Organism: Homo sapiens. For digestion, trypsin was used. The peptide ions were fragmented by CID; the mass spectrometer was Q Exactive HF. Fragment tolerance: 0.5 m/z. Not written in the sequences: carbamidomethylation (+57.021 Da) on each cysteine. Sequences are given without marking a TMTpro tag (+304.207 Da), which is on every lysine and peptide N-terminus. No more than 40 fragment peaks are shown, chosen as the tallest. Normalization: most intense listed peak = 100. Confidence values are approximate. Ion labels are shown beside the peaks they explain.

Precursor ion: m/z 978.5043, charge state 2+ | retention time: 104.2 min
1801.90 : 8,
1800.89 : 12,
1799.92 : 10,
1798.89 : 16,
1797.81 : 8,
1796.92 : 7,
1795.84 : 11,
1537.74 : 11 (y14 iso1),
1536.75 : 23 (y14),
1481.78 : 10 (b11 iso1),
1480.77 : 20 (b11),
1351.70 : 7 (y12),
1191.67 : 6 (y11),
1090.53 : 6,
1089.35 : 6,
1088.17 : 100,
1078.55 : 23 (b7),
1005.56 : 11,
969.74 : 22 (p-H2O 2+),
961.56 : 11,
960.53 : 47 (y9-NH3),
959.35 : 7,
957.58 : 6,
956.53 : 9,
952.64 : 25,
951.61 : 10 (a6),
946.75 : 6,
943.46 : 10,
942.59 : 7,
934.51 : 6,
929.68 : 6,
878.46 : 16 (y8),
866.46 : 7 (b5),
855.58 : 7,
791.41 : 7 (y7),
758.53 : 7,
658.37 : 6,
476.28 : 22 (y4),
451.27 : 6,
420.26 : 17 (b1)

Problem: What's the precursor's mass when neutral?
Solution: Computed: 1954.994 Da. Method: (m/z − 1.00728) × 2.

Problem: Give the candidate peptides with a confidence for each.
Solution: DGQCTLVSSLDSTLR (very strong, 99%)

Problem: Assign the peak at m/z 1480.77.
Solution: The ion b11 gives the peak at m/z 1480.77; it corresponds to the first 11 residues (DGQCTLVSSLD), charge 1+.

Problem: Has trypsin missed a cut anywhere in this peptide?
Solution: Missed cleavages: none.